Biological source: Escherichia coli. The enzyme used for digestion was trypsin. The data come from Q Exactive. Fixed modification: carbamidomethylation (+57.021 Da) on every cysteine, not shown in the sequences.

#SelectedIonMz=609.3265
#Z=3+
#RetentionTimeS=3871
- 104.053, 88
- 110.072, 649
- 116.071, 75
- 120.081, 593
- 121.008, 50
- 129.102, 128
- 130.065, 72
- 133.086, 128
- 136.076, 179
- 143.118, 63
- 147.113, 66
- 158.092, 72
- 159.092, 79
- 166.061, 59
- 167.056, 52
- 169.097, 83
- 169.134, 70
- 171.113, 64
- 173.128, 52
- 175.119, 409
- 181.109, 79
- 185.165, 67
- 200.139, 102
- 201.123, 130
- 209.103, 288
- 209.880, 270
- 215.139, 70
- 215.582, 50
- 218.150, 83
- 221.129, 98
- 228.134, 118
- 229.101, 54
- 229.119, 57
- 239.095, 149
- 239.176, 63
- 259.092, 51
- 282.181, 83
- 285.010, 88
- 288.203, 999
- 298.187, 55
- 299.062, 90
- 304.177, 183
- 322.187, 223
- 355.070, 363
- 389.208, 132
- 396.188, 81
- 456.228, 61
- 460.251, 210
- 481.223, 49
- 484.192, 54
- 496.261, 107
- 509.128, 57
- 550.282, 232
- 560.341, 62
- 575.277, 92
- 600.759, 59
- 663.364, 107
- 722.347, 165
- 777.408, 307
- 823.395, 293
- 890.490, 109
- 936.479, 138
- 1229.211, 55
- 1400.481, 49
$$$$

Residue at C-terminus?
The residue is arginine (R).

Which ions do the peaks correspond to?
175.119 is y1; 288.203 is y2; 460.251 is y4; 575.277 is y5; 722.347 is y6; 823.395 is y7; 936.479 is y8; 209.103 is b2; 322.187 is b3; 550.282 is b5; 663.364 is b6; 777.408 is b7; 389.208 is b7(2+); 890.490 is b8; 158.092 is y1-NH3; 304.177 is b3-H2O; 181.109 is a2; 200.139 is IN-CO internal; 201.123 is DI-CO internal; 215.139 is LT internal; 228.134 is IN internal; 229.101 is PM internal; 229.119 is DI internal; 282.181 is ALP internal; 456.228 is PMIN internal; 104.053 is imm(M); 110.072 is imm(H); 120.081 is imm(F)

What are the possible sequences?
1. HALPMINILTFDGDIR (almost certain)

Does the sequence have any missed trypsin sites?
Zero.

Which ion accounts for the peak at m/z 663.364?
The signal at m/z 663.364 corresponds to b6, namely the first 6 residues (HALPMI), charge 1+.

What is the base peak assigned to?
m/z 288.203 is due to y2, that is, the last 2 residues (IR), charge 1+.

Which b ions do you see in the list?
b2, b3, b5, b6, b7 and b8.